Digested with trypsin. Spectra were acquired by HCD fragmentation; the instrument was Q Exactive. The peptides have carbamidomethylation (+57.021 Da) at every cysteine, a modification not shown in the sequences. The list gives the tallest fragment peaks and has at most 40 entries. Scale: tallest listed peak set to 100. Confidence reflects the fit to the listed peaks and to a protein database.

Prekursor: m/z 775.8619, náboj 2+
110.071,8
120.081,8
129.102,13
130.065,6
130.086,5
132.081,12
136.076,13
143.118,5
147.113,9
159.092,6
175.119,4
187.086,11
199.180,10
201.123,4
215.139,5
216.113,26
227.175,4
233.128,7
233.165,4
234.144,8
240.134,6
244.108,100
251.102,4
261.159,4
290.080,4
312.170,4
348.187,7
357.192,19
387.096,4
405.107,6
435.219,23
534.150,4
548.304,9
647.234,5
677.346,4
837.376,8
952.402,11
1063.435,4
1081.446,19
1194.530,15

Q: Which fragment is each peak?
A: 147.113 y1 +K, 234.144 y2 +S, 348.187 y3 +N, 435.219 y4 +S, 548.304 y5 +I, 677.346 y6 +E, 837.376 y7 +C, 952.402 y8 +D, 1081.446 y9 +E, 1194.530 y10 +I, 244.108 b2 +GW, 357.192 b3 +I, 129.102 y1-H2O, 130.086 y1-NH3, 1063.435 y9-H2O, 216.113 a2, 199.180 int II-CO, 201.123 int IS, 227.175 int II, 290.080 int CE, 387.096 int EDC-H2O, 405.107 int EDC, 534.150 int EDCE, 159.092 immonium W

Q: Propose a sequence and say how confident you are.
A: GWIIEDCEISNSK
Assignment confidence: 99%
Not ruled out: n/a

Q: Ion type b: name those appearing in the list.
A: b2 and b3.

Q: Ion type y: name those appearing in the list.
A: y1, y2, y3, y4, y5, y6, y7, y8, y9 and y10.

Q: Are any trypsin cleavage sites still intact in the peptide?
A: The peptide contains none.